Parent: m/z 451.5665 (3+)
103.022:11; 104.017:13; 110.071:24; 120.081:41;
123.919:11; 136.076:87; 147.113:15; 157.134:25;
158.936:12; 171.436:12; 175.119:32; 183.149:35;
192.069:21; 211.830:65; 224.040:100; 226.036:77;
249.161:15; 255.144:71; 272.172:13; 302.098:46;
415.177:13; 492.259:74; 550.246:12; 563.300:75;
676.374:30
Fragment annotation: 175.119 [y1 +R] | 272.172 [y2 +P] | 492.259 [y4 +GY] | 563.300 [y5 +A] | 676.374 [y6 +L] | 255.144 [y2-NH3] | 249.161 [a2] | 302.098 [internal DDA] | 136.076 [immonium Y]
Peptide: YLDDAVLAGYPR
Estimated confidence: very likely, 90%
Mods: none | Monoisotopic mass: 1351.6772 Da | Explained intensity: 48% | Backbone bonds with an ion: 5 of 11 | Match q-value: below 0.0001 | Organism: Bacillus subtilis | Measured neutral mass: 1351.678 Da | Stretches of unproven order: Y1-V6, G9-Y10

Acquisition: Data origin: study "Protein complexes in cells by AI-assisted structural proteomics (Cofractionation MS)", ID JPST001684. Derived from Bacillus subtilis subsp. subtilis str. 168. Sample conditions: strain: 168. Digestion: trypsin. Instrument for these spectra: Q Exactive.